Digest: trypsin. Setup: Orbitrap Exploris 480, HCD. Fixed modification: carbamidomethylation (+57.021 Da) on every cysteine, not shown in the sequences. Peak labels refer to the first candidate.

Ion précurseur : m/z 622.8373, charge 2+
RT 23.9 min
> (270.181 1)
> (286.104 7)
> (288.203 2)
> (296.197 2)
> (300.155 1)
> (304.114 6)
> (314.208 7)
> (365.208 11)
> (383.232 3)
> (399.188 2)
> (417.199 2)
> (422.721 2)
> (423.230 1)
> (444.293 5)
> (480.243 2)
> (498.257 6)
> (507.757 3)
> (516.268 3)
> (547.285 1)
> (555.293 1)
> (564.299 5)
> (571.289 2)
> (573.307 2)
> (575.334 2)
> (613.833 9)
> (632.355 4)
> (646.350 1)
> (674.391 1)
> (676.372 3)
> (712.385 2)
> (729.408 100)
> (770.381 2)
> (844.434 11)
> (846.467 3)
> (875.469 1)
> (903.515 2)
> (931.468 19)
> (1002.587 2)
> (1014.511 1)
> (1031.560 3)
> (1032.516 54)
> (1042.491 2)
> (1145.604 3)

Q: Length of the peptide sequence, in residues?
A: Peptide length = 12 residues.

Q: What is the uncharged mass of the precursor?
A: 1243.660 Da, obtained as 2 × (m/z − 1.00728).

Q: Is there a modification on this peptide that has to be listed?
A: No modification to report.

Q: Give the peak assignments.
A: y2 = 288.203; y4 = 444.293; y5 = 575.334; y6 = 632.355; y7 = 729.408; y7 2+ = 365.208; y8 = 844.434; y8 2+ = 422.721; y9 = 931.468; y10 = 1032.516; y11 = 1145.604; y11 2+ = 573.307; b3 = 314.208; b5 = 516.268; y7-NH3 = 712.385; y10-H2O = 1014.511; y10-H2O 2+ = 507.757; y11-H2O 2+ = 564.299; b3-H2O = 296.197; b4-H2O = 383.232; b5-H2O = 498.257; p-H2O 2+ = 613.833; internal GVL = 270.181; internal TSD-H2O = 286.104; internal TSD = 304.114; internal LTSD = 417.199; internal PGMGVL = 555.293

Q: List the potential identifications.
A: VLTSDPGMGVLR
Confidence: very strong
Further peaks fit a co-eluting peptide: GELVSLVGASGAGK [z=2] - b3 = 300.155; y7 = 547.285; y8 = 646.350; y10 = 846.467